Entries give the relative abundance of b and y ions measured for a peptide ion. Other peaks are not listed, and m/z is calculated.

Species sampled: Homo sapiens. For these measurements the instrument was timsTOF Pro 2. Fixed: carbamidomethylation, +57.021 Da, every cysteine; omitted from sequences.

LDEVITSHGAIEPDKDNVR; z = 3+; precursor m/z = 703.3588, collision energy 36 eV
```
229.118 0.28 [b2]
274.187 1.00 [y2]
358.161 0.76 [b3]
388.230 0.35 [y3]
422.220 0.32 [y7²⁺]
457.229 0.41 [b4]
486.741 0.07 [y8²⁺]
503.257 0.34 [y4]
543.283 0.36 [y9²⁺]
570.313 0.41 [b5]
607.312 0.23 [y11²⁺]
631.352 0.66 [y5]
675.842 0.69 [y12²⁺]
719.358 0.61 [y13²⁺]
739.362 0.15 [b14²⁺]
746.379 0.33 [y6]
769.882 0.37 [y14²⁺]
826.424 0.75 [y15²⁺]
843.432 0.81 [y7]
875.958 0.26 [y16²⁺]
940.479 0.46 [y17²⁺]
952.473 0.07 [b9]
972.474 0.15 [y8]
997.993 0.71 [y18²⁺]
1023.511 0.27 [b10]
1085.559 0.43 [y9]
1156.596 0.30 [y10]
1213.617 0.33 [y11]
1265.637 0.08 [b12]
1350.676 0.17 [y12]
```

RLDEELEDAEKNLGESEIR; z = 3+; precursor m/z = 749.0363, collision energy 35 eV
```
288.203 0.50 [y2]
378.698 0.46 [b6²⁺]
385.219 0.19 [b3]
504.278 0.07 [y4]
523.285 0.39 [y9²⁺]
536.251 0.17 [b9²⁺]
587.807 0.46 [y10²⁺]
623.325 0.17 [y11²⁺]
633.320 0.18 [y5]
643.305 0.58 [b5]
664.820 0.21 [b11²⁺]
680.839 0.33 [y12²⁺]
690.342 0.36 [y6]
721.842 0.07 [b12²⁺]
756.389 0.29 [b6]
778.384 0.41 [b13²⁺]
801.902 0.07 [y14²⁺]
803.426 0.57 [y7]
806.894 0.30 [b14²⁺]
871.416 0.49 [b15²⁺]
885.431 0.36 [b7]
917.469 0.66 [y8]
930.945 0.43 [y16²⁺]
979.453 0.27 [b17²⁺]
1000.458 0.52 [b8]
1035.995 0.07 [b18²⁺]
1045.000 1.00 [y18²⁺]
1045.564 0.16 [y9]
1071.495 0.20 [b9]
1200.538 0.33 [b10]
1328.633 0.24 [b11]
```

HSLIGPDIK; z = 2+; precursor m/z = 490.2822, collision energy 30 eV
```
225.098 1.00 [b2]
260.197 0.68 [y2]
338.182 0.54 [b3]
375.224 0.35 [y3]
451.266 0.38 [b4]
529.298 0.48 [y5]
642.382 0.24 [y6]
833.452 0.63 [b8]
```

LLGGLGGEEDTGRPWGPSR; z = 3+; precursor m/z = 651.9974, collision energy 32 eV
```
341.218 1.00 [b4]
564.781 0.43 [y10²⁺]
629.302 0.16 [y11²⁺]
722.334 0.37 [y13²⁺]
750.845 0.57 [y14²⁺]
864.408 0.61 [y17²⁺]
```

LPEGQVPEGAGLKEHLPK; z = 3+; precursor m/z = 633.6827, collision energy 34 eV
```
244.166 0.24 [y2]
340.187 1.00 [b3]
397.208 0.25 [b4]
494.309 0.47 [y4]
525.267 0.11 [b5]
525.309 0.49 [y10²⁺]
623.351 0.91 [y5]
624.335 0.24 [b6]
638.356 0.62 [y12²⁺]
638.848 0.23 [b13²⁺]
771.899 0.40 [b15²⁺]
844.952 0.14 [y16²⁺]
864.530 0.11 [y7]
893.478 0.62 [y17²⁺]
921.552 0.41 [y8]
1049.610 0.12 [y10]
1275.706 0.41 [y12]
```

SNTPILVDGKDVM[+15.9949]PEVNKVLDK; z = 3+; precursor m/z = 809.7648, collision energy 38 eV
```
262.140 0.28 [y2]
303.130 1.00 [b3]
375.224 0.40 [y3]
400.183 0.31 [b4]
474.292 0.21 [y4]
513.267 0.11 [b5]
513.285 0.41 [b10²⁺]
521.301 0.43 [y9²⁺]
570.798 0.66 [b11²⁺]
626.351 0.17 [b6]
644.352 0.66 [y11²⁺]
693.850 0.40 [b13²⁺]
701.866 0.25 [y12²⁺]
716.430 0.10 [y6]
725.419 0.17 [b7]
765.913 0.19 [y13²⁺]
794.424 0.19 [y14²⁺]
806.898 0.08 [b15²⁺]
815.499 0.36 [y7]
851.938 0.09 [y15²⁺]
901.472 0.27 [y16²⁺]
958.014 0.08 [y17²⁺]
1014.556 0.10 [y18²⁺]
1041.594 0.66 [y9]
1063.082 0.39 [y19²⁺]
1113.606 0.08 [y20²⁺]
1188.629 0.55 [y10]
1287.698 0.21 [y11]
1402.725 0.09 [y12]
1530.820 0.25 [y13]
```

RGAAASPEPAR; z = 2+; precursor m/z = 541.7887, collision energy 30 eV
```
343.209 0.12 [y3]
514.273 0.12 [b6]
611.326 1.00 [b7]
727.373 0.15 [y7]
740.369 0.48 [b8]
```

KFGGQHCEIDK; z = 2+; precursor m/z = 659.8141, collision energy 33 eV
```
262.140 0.90 [y2]
276.171 0.18 [b2]
504.266 0.30 [y4]
518.272 0.66 [b5]
655.331 0.40 [b6]
664.297 0.67 [y5]
801.356 0.78 [y6]
929.415 0.18 [y7]
944.404 0.49 [b8]
986.436 0.48 [y8]
1043.458 0.15 [y9]
1057.488 0.75 [b9]
1172.515 1.00 [b10]
1190.526 0.32 [y10]
```

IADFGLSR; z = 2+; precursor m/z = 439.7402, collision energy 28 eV
```
300.155 0.78 [b3]
375.235 0.44 [y3]
432.257 0.97 [y4]
504.245 0.32 [b5]
579.325 1.00 [y5]
694.352 0.69 [y6]
765.389 0.71 [y7]
```

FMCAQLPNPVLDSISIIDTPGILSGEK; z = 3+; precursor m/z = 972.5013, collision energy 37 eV
```
333.177 0.42 [y3]
400.729 0.39 [y8²⁺]
420.209 0.25 [y4]
439.147 0.32 [b3]
451.253 0.40 [y9²⁺]
510.184 0.26 [b4]
533.293 0.45 [y5]
565.309 0.27 [y11²⁺]
621.851 0.27 [y12²⁺]
638.242 0.53 [b5]
646.377 0.29 [y6]
665.367 0.19 [y13²⁺]
703.398 0.55 [y7]
751.327 1.00 [b6]
800.451 0.83 [y8]
848.379 0.46 [b7]
901.499 0.45 [y9]
962.422 0.37 [b8]
977.541 0.54 [y19²⁺]
1016.526 0.58 [y10]
1034.562 0.35 [y20²⁺]
1059.475 0.07 [b9]
1083.089 0.22 [y21²⁺]
1129.610 0.54 [y11]
1139.631 0.41 [y22²⁺]
1158.543 0.08 [b10]
1203.660 0.45 [y23²⁺]
1239.178 0.20 [y24²⁺]
1242.694 0.35 [y12]
1271.628 0.45 [b11]
1329.726 0.55 [y13]
1386.654 0.18 [b12]
1473.687 0.16 [b13]
1586.771 0.07 [b14]
1673.803 0.16 [b15]
```